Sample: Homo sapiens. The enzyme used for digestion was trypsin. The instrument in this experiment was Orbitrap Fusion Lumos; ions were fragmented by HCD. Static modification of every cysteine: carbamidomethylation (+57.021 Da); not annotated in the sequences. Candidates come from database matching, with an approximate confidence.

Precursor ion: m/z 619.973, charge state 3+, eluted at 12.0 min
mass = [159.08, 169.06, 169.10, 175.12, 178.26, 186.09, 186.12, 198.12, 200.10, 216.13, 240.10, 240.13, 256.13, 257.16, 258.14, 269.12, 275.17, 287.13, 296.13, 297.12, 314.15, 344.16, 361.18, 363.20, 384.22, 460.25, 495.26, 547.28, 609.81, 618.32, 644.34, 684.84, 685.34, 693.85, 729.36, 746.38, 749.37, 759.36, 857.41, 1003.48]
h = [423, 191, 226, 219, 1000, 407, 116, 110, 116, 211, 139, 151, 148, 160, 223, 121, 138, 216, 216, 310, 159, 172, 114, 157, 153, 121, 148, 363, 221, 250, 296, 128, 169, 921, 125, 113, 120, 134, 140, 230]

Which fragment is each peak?
b2 at 159.08 | int(PA) at 169.10 | int(QG) at 186.09 | int(SK-H2O) at 198.12 | int(AQ) at 200.10 | int(SK) at 216.13 | int(PAS) at 256.13 | y2-H2O at 257.16 | y2-NH3 at 258.14 | b3-H2O at 269.12 | y2 at 275.17 | b3 at 287.13 | int(QGQ) at 314.15 | b4 at 344.16 | int(PASK) at 384.22 | y4 at 460.25 | y5 at 547.28 | y11 2+ at 609.81 | y6 at 618.32 | y13-H2O 2+ at 684.84 | y13-NH3 2+ at 685.34 | y13 2+ at 693.85 | y7-NH3 at 729.36 | y7 at 746.38 | y14-NH3 2+ at 749.37 | y8-NH3 at 857.41 | y9 at 1003.48

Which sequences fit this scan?
1) SAQGQPASKEQQASGQQK (near certain)

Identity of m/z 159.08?
The peak at m/z 159.08 belongs to b2, i.e. the first 2 residues (SA), charge 1+.

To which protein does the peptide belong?
DNA-binding protein SMUBP-2 (IGHMBP2, P38935), residues 843 to 860.

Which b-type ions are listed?
b2, b3 and b4.